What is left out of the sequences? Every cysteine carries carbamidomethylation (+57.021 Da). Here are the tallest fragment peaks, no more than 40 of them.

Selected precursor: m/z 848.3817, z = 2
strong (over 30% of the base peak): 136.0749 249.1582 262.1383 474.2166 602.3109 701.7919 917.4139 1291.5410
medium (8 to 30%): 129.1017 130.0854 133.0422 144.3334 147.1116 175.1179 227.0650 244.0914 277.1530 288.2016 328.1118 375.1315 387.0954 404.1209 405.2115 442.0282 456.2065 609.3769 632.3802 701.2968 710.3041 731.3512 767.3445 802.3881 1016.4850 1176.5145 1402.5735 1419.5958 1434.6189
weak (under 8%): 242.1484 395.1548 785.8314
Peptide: YIQDCVDAEKPDDK
Confidence in the match: 99%
Modifications: only the fixed ones | Calculated monoisotopic mass: 1694.7458 Da | Explained intensity: 86% | Bond coverage: 11 of 13 | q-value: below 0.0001 | Protein: Plakophilin 1b (PKP1, A0A671YUV4) | Location: 459-472 | Organism: Sparus aurata | Neutral mass: 1694.749 Da | Order taken from the database: Y1-I2, P11-D12
Peak identities: 147.1116 is y1 +K, 262.1383 is y2 +D, 474.2166 is y4 +PD, 602.3109 is y5 +K, 731.3512 is y6 +E, 802.3881 is y7 +A, 917.4139 is y8 +D, 1016.4850 is y9 +V, 1176.5145 is y10 +C, 1291.5410 is y11 +D, 1419.5958 is y12 +Q, 710.3041 is y12(2+), 277.1530 is b2 +YI, 405.2115 is b3 +Q, 1434.6189 is b12, 129.1017 is y1-H2O, 130.0854 is y1-NH3, 456.2065 is y4-H2O, 1402.5735 is y12-NH3, 701.2968 is y12-H2O(2+), 701.7919 is y12-NH3(2+), 249.1582 is a2, 242.1484 is IQ internal, 244.0914 is QD internal, 328.1118 is PDD internal, 375.1315 is DCV internal, 404.1209 is QDC internal, 133.0422 is Imm-C(cam), 136.0749 is Imm-Y

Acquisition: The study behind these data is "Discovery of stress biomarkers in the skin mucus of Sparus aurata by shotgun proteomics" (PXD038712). Source species: Sparus aurata. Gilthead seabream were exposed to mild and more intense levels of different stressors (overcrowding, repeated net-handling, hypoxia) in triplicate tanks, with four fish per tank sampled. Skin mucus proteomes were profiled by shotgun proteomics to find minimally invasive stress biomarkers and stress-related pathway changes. Experimental condition: material: skin mucus; treatment: repeated net-handling. Cleaved with trypsin. Mass spectrometer: Q Exactive.